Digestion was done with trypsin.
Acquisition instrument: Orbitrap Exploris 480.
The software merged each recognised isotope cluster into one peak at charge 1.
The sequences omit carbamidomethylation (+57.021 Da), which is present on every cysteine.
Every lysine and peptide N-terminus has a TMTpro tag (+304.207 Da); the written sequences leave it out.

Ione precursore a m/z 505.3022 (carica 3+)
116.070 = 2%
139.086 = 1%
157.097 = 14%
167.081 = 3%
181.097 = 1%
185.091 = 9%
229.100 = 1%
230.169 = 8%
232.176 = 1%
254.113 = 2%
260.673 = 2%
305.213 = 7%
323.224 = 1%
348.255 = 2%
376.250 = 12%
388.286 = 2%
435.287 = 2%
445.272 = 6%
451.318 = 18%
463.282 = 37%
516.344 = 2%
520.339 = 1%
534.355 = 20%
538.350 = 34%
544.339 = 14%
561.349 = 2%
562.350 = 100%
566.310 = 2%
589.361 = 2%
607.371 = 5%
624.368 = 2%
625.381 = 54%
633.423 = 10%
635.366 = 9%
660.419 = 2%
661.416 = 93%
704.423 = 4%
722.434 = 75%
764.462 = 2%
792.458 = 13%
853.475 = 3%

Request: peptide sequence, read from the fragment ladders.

Neutral precursor mass: 1512.885 Da, from m/z 505.3022 at charge 3+.

y series, reading in from the C-terminus, initial value water plus a proton (19.018):
y1 451.318: +432.300 = K(+304.21)
y2 538.350: +87.032 = S
y3 625.381: +87.031 = S
y4 722.434: +97.053 = P
y5 853.475: +131.041 = M
Step from the last y ion to MH+: 660.42 = a gap, not read here

In the b series, reading runs from the N-terminus and begins at a proton (1.007):
b1 376.250: +375.243 = A with the terminal +304.21
b2 463.282: +87.032 = S
b3 562.350: +99.068 = V
b4 661.416: +99.066 = V
b5 792.458: +131.042 = M

Sequence matched: ASVVMPSSK (theoretical mass 1512.883 Da).

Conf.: very high, 99%
Annotated peaks: 562.350 -> b3 | 661.416 -> b4 | 722.434 -> y4 | 625.381 -> y3 | 463.282 -> b2 | 538.350 -> y2 | 534.355 -> a3 | 451.318 -> y1 | 157.097 -> int. PS-CO | 544.339 -> b3-H2O | 792.458 -> b5 | 376.250 -> b1 | 633.423 -> a4 | 185.091 -> int. PS | 305.213 -> intact tag | 445.272 -> b2-H2O | 607.371 -> y3-H2O | 704.423 -> y4-H2O | 167.081 -> int. PS-H2O | 853.475 -> y5 | 764.462 -> a5 | 348.255 -> a1 | 260.673 -> y2-H2O++ | 435.287 -> a2 | 520.339 -> y2-H2O | 229.100 -> int. MP